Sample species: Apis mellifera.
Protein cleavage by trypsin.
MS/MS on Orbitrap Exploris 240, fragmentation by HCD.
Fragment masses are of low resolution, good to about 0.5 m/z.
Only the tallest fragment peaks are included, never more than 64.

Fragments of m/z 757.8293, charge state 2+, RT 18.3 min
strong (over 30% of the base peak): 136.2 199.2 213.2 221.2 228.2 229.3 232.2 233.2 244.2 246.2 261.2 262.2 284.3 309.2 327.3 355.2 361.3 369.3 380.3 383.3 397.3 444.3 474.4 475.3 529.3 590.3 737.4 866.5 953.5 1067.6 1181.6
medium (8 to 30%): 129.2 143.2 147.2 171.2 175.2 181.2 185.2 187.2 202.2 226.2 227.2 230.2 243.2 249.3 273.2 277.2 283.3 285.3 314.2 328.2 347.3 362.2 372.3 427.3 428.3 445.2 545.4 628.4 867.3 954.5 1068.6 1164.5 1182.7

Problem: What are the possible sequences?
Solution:
- YGLNNSEFDNEGR 99%

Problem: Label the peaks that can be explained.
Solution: 361.3: y3+; 737.4: y6+; 475.3: y4+; 953.5: y8+; 221.2: b2+; 1181.6: y10+; 1067.6: y9+; 232.2: y2+; 866.5: y7+; 369.3: y6++; 590.3: y5+; 954.5: y8+ iso1; 175.2: y1+; 545.4: b5-NH3+; 1182.7: y10+ iso1; 867.3: y7+ iso1; 1068.6: y9+ iso1; 1164.5: y10-NH3+

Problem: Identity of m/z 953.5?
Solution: m/z 953.5 is due to y8+, that is, the last 8 residues (SEFDNEGR), charge 1+.

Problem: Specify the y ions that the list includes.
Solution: y1, y2, y3, y4, y5, y6, y7, y8, y9 and y10.

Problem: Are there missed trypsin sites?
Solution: The peptide contains none.